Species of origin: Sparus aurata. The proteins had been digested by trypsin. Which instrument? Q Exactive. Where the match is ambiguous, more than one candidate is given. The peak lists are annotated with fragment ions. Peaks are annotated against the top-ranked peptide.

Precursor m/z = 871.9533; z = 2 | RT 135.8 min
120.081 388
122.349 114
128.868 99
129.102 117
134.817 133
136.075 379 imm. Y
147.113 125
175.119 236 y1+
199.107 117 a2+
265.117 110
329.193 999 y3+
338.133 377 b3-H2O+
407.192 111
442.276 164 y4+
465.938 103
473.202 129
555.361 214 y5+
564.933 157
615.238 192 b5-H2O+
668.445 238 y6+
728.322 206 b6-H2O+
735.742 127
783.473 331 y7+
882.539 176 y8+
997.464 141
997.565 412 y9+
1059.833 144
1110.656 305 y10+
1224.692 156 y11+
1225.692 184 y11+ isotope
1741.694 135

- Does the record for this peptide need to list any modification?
  Negative.

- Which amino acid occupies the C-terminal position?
  Arginine, symbol R.

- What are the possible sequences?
  EPEYNLDVDILLPGR
ID confidence: very high

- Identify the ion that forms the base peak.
  m/z 329.193 = y3+; the last 3 residues (PGR), charge 1+.

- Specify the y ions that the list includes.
  y1, y3, y4, y5, y6, y7, y8, y9, y10 and y11.

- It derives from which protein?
  Complement C3-like (LOC115582874, A0A671YQN5), residues 1283 to 1297; the same sequence is also encoded elsewhere (other genes: 1).